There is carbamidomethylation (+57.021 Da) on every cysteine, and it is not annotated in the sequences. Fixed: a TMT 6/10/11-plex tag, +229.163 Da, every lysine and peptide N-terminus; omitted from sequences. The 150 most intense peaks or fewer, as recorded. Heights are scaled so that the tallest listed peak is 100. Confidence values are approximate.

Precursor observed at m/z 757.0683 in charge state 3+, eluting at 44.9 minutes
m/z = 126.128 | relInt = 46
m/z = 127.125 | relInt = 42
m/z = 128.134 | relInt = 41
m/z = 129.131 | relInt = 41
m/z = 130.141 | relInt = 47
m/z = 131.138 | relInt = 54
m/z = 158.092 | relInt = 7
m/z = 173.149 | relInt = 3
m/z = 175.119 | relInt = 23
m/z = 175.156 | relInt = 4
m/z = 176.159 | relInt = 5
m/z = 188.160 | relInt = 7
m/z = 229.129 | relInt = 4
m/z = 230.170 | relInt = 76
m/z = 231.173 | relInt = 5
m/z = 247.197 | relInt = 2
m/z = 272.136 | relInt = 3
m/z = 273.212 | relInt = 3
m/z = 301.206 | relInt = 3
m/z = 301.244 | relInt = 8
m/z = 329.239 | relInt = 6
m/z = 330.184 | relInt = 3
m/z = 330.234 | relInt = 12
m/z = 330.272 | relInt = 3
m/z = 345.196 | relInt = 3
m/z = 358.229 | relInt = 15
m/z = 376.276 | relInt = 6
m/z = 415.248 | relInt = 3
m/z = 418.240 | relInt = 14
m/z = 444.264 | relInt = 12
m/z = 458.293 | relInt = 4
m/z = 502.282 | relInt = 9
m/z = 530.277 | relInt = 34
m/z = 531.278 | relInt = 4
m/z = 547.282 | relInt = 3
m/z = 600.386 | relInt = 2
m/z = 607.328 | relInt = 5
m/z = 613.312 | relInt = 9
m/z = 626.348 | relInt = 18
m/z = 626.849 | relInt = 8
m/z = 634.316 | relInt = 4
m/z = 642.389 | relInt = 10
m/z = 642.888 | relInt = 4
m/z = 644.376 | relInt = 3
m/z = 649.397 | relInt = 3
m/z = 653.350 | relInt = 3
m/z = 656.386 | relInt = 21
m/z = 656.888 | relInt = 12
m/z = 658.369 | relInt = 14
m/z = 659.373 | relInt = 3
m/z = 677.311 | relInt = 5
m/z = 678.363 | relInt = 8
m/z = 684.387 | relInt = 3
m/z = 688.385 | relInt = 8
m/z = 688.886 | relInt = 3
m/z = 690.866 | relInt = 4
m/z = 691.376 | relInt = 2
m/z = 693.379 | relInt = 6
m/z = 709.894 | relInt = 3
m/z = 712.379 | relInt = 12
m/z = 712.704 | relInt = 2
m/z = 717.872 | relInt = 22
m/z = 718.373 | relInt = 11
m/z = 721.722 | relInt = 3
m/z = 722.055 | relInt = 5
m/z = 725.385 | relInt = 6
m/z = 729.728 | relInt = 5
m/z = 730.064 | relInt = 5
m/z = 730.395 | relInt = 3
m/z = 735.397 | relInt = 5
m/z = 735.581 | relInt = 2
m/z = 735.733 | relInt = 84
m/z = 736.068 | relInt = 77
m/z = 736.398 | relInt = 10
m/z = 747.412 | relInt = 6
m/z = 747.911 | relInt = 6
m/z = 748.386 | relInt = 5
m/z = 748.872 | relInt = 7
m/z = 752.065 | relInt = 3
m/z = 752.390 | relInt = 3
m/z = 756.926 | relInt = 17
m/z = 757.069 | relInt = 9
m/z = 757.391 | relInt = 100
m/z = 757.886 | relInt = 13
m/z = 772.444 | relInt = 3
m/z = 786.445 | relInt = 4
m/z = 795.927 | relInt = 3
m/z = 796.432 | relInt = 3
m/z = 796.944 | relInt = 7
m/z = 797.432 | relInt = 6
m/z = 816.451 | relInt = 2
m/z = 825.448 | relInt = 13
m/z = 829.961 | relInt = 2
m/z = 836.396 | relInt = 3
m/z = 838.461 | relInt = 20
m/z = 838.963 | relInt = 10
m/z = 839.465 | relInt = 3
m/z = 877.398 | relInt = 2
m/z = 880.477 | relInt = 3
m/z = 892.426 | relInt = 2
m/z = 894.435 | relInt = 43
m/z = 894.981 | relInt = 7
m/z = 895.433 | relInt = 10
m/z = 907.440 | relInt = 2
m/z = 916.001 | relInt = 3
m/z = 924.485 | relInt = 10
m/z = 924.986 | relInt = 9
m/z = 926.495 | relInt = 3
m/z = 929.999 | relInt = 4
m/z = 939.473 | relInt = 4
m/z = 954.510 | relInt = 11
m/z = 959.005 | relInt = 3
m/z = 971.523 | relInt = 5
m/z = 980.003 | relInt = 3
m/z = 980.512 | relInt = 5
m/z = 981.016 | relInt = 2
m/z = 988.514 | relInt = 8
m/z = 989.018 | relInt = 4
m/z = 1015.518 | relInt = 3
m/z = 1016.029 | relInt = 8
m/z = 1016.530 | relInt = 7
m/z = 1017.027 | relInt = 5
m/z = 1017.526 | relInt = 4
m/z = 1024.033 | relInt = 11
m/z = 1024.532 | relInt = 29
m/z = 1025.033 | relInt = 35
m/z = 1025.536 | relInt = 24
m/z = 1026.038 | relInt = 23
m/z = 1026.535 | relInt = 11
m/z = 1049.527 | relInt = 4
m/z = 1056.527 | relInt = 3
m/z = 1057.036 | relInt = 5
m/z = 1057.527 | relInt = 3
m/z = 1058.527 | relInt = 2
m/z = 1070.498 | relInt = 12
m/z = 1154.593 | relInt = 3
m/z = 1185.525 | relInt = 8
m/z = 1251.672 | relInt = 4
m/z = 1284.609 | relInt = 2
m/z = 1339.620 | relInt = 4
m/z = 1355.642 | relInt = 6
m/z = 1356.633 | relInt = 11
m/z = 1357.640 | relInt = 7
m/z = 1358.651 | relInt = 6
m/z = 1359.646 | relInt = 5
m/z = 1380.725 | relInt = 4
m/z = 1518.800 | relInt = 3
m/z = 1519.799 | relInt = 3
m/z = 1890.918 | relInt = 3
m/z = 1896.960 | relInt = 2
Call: QGDM(ox)VLEKPYSEATAR, probability 99%
PTMs: oxidation on M4; Formula: C92[13C]8H163N23[15N]2O32S; Explained intensity: 51%; Cleavages seen: 12 of 15; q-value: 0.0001; Precursor neutral mass: 2268.183 Da; Order taken from the database: P9-Y10, A13-A15
Labelled peaks: {"126.128": "reporter ion", "127.125": "reporter ion", "128.134": "reporter ion", "129.131": "reporter ion", "130.141": "reporter ion", "131.138": "reporter ion", "158.092": "y1-NH3", "175.119": "y1", "229.129": "y2-NH3", "230.170": "cleaved tag", "231.173": "cleaved tag M+1", "330.234": "a1", "358.229": "b1", "415.248": "b2", "418.240": "y4", "502.282": "a3", "530.277": "b3", "531.278": "b3 M+1", "547.282": "y5", "613.312": "b4-CH4SO", "626.348": "y9++", "626.849": "y9++ M+1", "634.316": "y6", "677.311": "b4", "688.385": "b8++", "688.886": "b8++ M+1", "690.866": "y10++", "712.379": "b5-CH4SO", "735.733": "p-CH4SO+++", "736.068": "p-CH4SO+++ M+1", "736.398": "p-CH4SO+++ M+2", "747.412": "y11++", "747.911": "y11++ M+1", "757.069": "p+++", "796.944": "y12++", "877.398": "y8-NH3", "894.435": "y8", "895.433": "y8 M+1", "954.510": "b7-CH4SO", "1380.725": "y10"}
Likely also present: VDYAFNTNANR/2 at m/z 757.38, with b2 444.264, b3 607.328, b4 678.363, y7 836.396, y8 907.440, b6 939.473, y9 1070.498, y10 1185.525

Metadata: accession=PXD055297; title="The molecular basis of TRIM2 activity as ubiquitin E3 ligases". The study's record names Homo sapiens and Mus musculus. Experimental condition: method: TMT isobaric labelling, high pH reversed-phase fractionation, nanoLC-MS/MS DDA; fraction: fraction 11. The proteins underwent trypsin digestion. Peptides were fragmented with HCD.